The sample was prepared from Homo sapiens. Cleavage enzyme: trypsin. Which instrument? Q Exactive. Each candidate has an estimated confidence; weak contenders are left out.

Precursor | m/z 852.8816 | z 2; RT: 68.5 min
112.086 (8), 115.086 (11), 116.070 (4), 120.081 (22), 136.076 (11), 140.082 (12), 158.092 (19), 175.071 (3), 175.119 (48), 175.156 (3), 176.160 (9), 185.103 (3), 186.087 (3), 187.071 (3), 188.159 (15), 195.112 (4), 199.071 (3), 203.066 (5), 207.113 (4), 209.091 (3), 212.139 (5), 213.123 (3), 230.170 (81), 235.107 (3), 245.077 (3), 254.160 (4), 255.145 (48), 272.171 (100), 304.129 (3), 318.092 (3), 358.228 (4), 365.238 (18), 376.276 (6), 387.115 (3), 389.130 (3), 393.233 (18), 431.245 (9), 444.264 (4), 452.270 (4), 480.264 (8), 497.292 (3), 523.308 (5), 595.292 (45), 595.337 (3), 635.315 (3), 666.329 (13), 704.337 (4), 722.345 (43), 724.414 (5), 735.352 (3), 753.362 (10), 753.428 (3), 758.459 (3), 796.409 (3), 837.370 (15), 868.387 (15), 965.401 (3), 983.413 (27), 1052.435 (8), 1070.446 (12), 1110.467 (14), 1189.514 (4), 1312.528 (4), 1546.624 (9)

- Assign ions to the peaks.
  - 175.119: y1
- 272.171: y2
- 635.315: y5
- 722.345: y6
- 837.370: y7
- 1110.467: y10
- 1312.528: y12
- 393.233: b1
- 480.264: b2
- 595.292: b3
- 666.329: b4
- 753.362: b5
- 868.387: b6
- 983.413: b7
- 1070.446: b8
- 158.092: y1-NH3
- 254.160: y2-H2O
- 255.145: y2-NH3
- 704.337: y6-H2O
- 735.352: b5-H2O
- 965.401: b7-H2O
- 1052.435: b8-H2O
- 365.238: a1
- 452.270: a2
- 175.071: internal SD-CO
- 187.071: internal DA
- 203.066: internal SD
- 207.113: internal SF-CO
- 235.107: internal SF
- 318.092: internal SDD
- 389.130: internal DASD
- 112.086: Imm-R-NH3
- 120.081: Imm-F
- 136.076: Imm-Y
- 230.170: whole tag

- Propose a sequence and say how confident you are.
  (+229.16)-YSDASDDSFSEPR
Reliability: confident